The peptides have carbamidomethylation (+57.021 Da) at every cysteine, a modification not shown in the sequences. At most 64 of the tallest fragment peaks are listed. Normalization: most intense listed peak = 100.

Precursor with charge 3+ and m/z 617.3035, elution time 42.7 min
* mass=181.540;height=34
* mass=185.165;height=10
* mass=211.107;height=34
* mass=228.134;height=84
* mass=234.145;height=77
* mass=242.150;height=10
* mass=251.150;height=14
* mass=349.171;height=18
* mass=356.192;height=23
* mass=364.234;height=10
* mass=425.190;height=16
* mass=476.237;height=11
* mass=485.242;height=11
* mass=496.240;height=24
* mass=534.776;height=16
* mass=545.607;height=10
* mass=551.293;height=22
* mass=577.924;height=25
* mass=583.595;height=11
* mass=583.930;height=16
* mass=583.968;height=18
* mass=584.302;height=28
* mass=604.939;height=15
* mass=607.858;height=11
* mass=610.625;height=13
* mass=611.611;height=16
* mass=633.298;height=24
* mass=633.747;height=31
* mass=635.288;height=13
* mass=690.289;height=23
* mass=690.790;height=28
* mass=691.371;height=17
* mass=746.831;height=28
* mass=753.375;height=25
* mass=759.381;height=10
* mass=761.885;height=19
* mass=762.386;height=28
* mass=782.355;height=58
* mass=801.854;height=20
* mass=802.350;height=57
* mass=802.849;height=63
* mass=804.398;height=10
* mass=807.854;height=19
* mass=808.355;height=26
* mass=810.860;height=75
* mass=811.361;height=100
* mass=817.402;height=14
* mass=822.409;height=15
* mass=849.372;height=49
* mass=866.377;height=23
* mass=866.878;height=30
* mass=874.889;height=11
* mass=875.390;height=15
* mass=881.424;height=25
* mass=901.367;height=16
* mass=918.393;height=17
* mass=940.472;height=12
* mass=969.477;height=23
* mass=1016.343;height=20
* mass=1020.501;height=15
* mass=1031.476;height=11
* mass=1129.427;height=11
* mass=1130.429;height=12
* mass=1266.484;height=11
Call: ERPPAPSSFVFQ[+0.9840]EETK (75%)
Fragment matches: 476.24 b9-H2O++; 485.24 b9++; 534.78 b10++; 551.29 b5; 635.29 y5; 782.36 y6; 804.40 b8-H2O; 822.41 b8; 881.42 y7; 969.48 b9

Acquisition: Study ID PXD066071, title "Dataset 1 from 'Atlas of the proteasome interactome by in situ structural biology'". Origin (species): Homo sapiens. Sample conditions: treatment: in situ SDA crosslinking with UV; fraction: SEC fraction 9. Protein cleavage by trypsin. The mass spectrometer was Orbitrap Eclipse.